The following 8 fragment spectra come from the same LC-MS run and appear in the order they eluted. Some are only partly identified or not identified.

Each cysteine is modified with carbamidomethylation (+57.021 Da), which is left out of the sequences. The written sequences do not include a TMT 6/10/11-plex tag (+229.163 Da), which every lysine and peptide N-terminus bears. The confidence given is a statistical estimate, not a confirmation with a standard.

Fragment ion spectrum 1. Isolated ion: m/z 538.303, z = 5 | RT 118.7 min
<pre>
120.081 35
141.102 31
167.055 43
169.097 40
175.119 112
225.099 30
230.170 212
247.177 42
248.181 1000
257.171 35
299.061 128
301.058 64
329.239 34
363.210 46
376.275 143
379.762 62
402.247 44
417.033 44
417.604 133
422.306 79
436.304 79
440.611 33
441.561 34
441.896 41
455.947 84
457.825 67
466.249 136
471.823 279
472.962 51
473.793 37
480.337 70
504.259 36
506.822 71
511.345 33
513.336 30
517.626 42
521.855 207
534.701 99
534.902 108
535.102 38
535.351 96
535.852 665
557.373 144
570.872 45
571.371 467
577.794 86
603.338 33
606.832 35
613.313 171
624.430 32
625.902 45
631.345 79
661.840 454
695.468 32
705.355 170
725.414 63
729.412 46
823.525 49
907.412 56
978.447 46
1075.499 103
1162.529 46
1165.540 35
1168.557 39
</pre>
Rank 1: AVRVPGHEEGVTISGLEPDHK as its M+2 isotope [low, 55%]
Marked peaks: 230.170 = tag ion, 257.171 = y2(2+), 363.210 = y4(2+), 376.275 = y1, 473.793 = b7(2+), 513.336 = y2, 631.345 = b10(2+), 725.414 = y4

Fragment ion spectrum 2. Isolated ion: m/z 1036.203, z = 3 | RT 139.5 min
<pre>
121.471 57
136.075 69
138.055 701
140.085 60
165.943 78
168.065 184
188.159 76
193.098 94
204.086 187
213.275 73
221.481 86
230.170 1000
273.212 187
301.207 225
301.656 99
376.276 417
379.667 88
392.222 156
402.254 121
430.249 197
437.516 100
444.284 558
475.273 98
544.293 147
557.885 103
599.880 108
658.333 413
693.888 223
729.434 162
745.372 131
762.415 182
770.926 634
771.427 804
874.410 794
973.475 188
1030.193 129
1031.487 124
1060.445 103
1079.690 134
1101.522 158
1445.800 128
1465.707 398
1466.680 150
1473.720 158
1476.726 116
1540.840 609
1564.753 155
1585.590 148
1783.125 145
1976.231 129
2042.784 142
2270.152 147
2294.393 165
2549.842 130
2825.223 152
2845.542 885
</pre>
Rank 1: AENNSEVGASGYGVPGPTWDRGANLK as its M+2 isotope [fairly high, 90%]
Bond coverage: 11 of 25 | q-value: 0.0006
Marked peaks: 136.075 = imm Y, 230.170 = tag ion, 273.212 = a1, 301.207 = b1, 376.276 = y1, 402.254 = a2, 430.249 = b2, 444.284 = y6(2+), 544.293 = b3, 658.333 = b4, 693.888 = y10(2+), 745.372 = b5, 762.415 = y12-NH3(2+), 770.926 = y12(2+), 771.427 = y12(2+) iso1, 874.410 = b6, 973.475 = b7, 1540.840 = y12, 1564.753 = b14

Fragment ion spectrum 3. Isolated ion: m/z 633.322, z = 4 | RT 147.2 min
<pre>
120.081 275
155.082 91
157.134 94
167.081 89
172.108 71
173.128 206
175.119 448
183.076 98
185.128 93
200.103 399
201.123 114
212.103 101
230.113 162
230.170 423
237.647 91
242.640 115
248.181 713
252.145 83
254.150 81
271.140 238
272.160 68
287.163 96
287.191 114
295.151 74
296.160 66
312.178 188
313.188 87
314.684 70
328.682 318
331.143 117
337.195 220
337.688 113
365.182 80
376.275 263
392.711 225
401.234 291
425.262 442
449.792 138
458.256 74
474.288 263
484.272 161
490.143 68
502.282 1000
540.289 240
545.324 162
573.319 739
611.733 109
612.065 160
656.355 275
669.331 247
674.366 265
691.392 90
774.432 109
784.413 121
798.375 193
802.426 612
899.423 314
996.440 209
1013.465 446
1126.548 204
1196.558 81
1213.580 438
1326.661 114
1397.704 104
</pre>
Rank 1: GNTATQMAQALSLNTEEDIHR as its M+1 isotope [high, 99%]
Bond coverage: 18 of 20 | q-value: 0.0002
Marked peaks: 157.134 = internal-AL-CO, 172.108 = internal-AQ-CO, 173.128 = internal-LS-CO, 175.119 = y1, 185.128 = internal-AL, 200.103 = internal-AQ, 201.123 = internal-LS, 212.103 = internal-TQ-H2O, 230.113 = internal-TQ, 230.170 = tag ion, 254.150 = internal-ALS-H2O, 271.140 = internal-AQA, 272.160 = internal-ALS, 287.191 = b1, 295.151 = y2-NH3, 312.178 = y2, 313.188 = internal-QAL, 331.143 = internal-QMA, 401.234 = b2, 425.262 = y3, 474.288 = a3, 484.272 = b3-H2O, 502.282 = b3, 540.289 = y4, 545.324 = a4, 573.319 = b4, 656.355 = b5-H2O, 669.331 = y5, 674.366 = b5, 774.432 = a6, 784.413 = b6-H2O, 798.375 = y6, 802.426 = b6, 899.423 = y7, 996.440 = y8-NH3, 1013.465 = y8, 1126.548 = y9, 1196.558 = y10-NH3, 1213.580 = y10, 1326.661 = y11, 1397.704 = y12

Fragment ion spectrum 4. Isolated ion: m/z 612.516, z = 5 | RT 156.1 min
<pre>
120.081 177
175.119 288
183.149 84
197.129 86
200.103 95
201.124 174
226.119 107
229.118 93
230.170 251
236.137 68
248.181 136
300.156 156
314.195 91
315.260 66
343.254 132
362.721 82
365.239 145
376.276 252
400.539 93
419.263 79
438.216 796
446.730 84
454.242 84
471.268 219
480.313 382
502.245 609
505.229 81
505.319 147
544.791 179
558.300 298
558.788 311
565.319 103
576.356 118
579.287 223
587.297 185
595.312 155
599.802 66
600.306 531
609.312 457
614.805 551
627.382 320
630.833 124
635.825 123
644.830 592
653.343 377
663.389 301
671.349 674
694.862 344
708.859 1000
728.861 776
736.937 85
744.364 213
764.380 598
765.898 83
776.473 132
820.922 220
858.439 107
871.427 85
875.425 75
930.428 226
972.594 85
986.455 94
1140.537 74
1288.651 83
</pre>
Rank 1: CDRVDQLTAQLADLAARGEGESPQAR as its M+2 isotope [high, 99%]
Bond coverage: 17 of 25 | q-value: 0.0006
Marked peaks: 175.119 = y1, 200.103 = internal-AQ, 201.124 = internal-DL-CO, 226.119 = internal-PQ, 229.118 = internal-DL, 230.170 = tag ion, 236.137 = y4(2+), 300.156 = internal-LAD, 438.216 = b5(2+), 454.242 = y4-NH3, 471.268 = y4, 502.245 = b6(2+), 505.229 = b2, 558.300 = y5, 558.788 = b7(2+), 579.287 = y11(2+), 600.306 = b8-H2O(2+), 609.312 = b8(2+), 614.805 = y12(2+), 635.825 = b9-H2O(2+), 644.830 = b9(2+), 671.349 = y13(2+), 708.859 = b10(2+), 728.861 = y14(2+), 744.364 = y7, 764.380 = y15(2+), 820.922 = y16(2+), 858.439 = b13(2+), 875.425 = b5, 930.428 = y9, 986.455 = b6-NH3, 1140.537 = y11-NH3, 1288.651 = b9

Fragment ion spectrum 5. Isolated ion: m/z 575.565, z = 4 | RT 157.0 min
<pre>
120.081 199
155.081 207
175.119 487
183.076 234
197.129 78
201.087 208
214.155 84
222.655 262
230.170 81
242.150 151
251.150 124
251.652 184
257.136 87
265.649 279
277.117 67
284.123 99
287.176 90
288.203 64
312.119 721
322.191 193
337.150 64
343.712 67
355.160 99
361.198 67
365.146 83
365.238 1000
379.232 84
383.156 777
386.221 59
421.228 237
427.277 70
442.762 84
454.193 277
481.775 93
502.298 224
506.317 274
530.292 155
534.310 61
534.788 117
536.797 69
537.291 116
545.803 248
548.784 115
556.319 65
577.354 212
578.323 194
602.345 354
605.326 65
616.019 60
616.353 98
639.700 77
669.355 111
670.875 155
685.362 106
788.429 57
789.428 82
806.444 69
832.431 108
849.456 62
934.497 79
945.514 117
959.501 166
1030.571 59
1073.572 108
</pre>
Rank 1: E[-18.0106]AEAAIYHLQLFEELRR [low, 40%]; else EAE[-18.0106]AAIYHLQLFEELRR [low, 40%]
The peaks do not settle the modification site.
Marked peaks for the leading candidate: 120.081 = imm F, 175.119 = y1, 222.655 = y3(2+), 230.170 = tag ion, 287.176 = y4(2+), 427.277 = y3-NH3, 481.775 = y7(2+), 536.797 = y8-H2O(2+), 537.291 = y8-NH3(2+), 545.803 = y8(2+), 548.784 = b8(2+), 556.319 = y4-NH3, 602.345 = y9(2+), 605.326 = b9(2+), 669.355 = b10(2+), 670.875 = y10(2+), 685.362 = y5-NH3, 832.431 = y6-NH3, 849.456 = y6, 945.514 = y7-NH3, 959.501 = b7, 1073.572 = y8-NH3

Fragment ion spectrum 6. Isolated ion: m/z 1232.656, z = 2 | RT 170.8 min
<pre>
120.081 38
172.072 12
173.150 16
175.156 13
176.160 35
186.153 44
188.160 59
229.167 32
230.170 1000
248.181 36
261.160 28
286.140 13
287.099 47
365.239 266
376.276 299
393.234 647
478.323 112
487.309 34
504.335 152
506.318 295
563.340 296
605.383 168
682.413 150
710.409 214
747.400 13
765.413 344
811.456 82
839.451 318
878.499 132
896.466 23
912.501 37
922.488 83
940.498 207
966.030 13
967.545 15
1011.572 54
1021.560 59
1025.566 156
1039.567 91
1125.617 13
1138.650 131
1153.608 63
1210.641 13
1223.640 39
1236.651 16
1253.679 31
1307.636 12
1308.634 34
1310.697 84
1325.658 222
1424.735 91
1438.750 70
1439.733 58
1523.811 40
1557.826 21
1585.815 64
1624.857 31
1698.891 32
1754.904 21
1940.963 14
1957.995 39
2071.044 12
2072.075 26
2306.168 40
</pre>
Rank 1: YIGFETVNGDIFICTQK as its M+1 isotope [high, 99%]
Bond coverage: 16 of 16 | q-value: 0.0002
Marked peaks: 120.081 = imm F, 172.072 = internal-NG, 230.170 = tag ion, 261.160 = internal-IF, 286.140 = internal-GDI, 287.099 = internal-NGD, 365.239 = a1, 376.276 = y1, 393.234 = b1, 478.323 = a2, 487.309 = y2-NH3, 504.335 = y2, 506.318 = b2, 563.340 = b3, 605.383 = y3, 682.413 = a4, 710.409 = b4, 747.400 = y4-H2O, 765.413 = y4, 811.456 = a5, 839.451 = b5, 878.499 = y5, 912.501 = a6, 922.488 = b6-H2O, 940.498 = b6, 1011.572 = a7, 1021.560 = b7-H2O, 1025.566 = y6, 1039.567 = b7, 1125.617 = a8, 1138.650 = y7, 1153.608 = b8, 1210.641 = b9, 1223.640 = precursor-NH3(2+), 1236.651 = y8-NH3, 1253.679 = y8, 1308.634 = b10-NH3, 1310.697 = y9, 1325.658 = b10, 1424.735 = y10, 1438.750 = b11, 1523.811 = y11, 1557.826 = a12, 1585.815 = b12, 1624.857 = y12, 1698.891 = b13, 1940.963 = y15-NH3, 1957.995 = y15

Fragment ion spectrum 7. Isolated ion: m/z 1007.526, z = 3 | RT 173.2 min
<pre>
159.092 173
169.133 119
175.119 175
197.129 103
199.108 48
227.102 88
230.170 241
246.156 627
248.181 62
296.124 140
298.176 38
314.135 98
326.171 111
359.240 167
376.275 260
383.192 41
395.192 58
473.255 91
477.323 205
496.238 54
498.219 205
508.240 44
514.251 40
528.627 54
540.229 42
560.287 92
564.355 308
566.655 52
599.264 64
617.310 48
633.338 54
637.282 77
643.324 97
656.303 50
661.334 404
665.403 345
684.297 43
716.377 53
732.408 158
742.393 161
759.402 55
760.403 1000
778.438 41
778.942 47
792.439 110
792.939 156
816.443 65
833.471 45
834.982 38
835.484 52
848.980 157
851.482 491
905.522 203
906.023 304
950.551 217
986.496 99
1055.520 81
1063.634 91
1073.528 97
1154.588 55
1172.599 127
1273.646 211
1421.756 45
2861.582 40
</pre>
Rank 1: NESTVPESVTPVEGDWLVWTSTK as its M+1 isotope [high, 99%]
Bond coverage: 16 of 22 | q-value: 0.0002
Marked peaks: 159.092 = imm W, 169.133 = internal-VP-CO, 197.129 = internal-VP, 199.108 = internal-TP, 227.102 = internal-PE, 230.170 = tag ion, 296.124 = internal-PES-H2O, 298.176 = internal-TVP, 314.135 = internal-PES, 326.171 = internal-VPE, 376.275 = y1, 383.192 = internal-PVEG, 473.255 = b2, 477.323 = y2, 498.219 = internal-PVEGD, 514.251 = internal-PESVT, 560.287 = b3, 564.355 = y3, 633.338 = a4, 643.324 = b4-H2O, 661.334 = b4, 665.403 = y4, 684.297 = internal-PVEGDW, 732.408 = a5, 742.393 = b5-H2O, 760.403 = b5, 833.471 = y5-H2O, 851.482 = y5, 950.551 = y6, 986.496 = b7, 1055.520 = b8-H2O, 1063.634 = y7, 1073.528 = b8, 1154.588 = b9-H2O, 1172.599 = b9, 1273.646 = b10, 1421.756 = y10

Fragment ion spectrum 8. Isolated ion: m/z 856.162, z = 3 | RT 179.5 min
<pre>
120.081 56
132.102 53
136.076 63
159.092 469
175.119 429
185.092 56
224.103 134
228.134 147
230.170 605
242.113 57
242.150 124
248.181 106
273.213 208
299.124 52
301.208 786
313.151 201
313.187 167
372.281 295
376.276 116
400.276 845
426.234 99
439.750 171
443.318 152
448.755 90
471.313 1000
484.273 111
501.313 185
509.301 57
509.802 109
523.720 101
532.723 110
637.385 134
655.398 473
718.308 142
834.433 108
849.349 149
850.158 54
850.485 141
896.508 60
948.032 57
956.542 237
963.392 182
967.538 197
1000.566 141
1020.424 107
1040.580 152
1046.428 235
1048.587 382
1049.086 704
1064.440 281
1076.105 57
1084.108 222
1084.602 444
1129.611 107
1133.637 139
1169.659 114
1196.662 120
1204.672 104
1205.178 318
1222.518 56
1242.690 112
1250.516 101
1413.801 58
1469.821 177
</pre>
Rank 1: AVAPSPSGAIGGLLEQFAR[+14.0157]GVGLR [very low, 35%]
Marked peaks: 120.081 = imm F, 175.119 = y1, 185.092 = internal-PS, 224.103 = internal-PSG-H2O, 228.134 = internal-IGG, 230.170 = tag ion, 242.113 = internal-PSG, 242.150 = internal-GAI, 273.213 = a1, 301.208 = b1, 313.151 = internal-PSGA, 372.281 = a2, 400.276 = b2, 426.234 = internal-PSGAI, 443.318 = a3, 471.313 = b3, 501.313 = y5, 509.301 = y9(2+), 637.385 = b5-H2O, 655.398 = b5, 850.158 = precursor-H2O(3+), 850.485 = precursor-NH3(3+), 896.508 = b8, 948.032 = y19-NH3(2+), 956.542 = y19(2+), 967.538 = b9, 1000.566 = y9-NH3, 1048.587 = y21(2+), 1049.086 = y21(2+) iso1, 1084.108 = y22(2+), 1084.602 = y22(2+) iso1, 1129.611 = y10-NH3, 1133.637 = y23(2+), 1242.690 = y11-NH3, 1469.821 = y14-NH3

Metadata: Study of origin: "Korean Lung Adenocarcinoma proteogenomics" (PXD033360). The biological material was derived from Homo sapiens. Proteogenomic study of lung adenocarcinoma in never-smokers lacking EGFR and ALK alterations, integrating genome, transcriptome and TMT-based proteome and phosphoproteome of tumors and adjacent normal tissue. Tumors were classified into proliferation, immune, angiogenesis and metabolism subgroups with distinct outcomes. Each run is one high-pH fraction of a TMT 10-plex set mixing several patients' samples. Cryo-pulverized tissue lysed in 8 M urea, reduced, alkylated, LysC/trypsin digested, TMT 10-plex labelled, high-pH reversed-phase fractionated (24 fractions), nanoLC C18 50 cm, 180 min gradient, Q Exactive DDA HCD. Sample conditions: material: lung tissue; clinical group: never-smoker lung adenocarcinoma without EGFR or ALK alteration; extract: tryptic peptides, high-pH reversed-phase fraction, global proteome; fraction: 10. Proteolytic enzyme: trypsin. The instrument was Q Exactive, and the fragmentation method was HCD.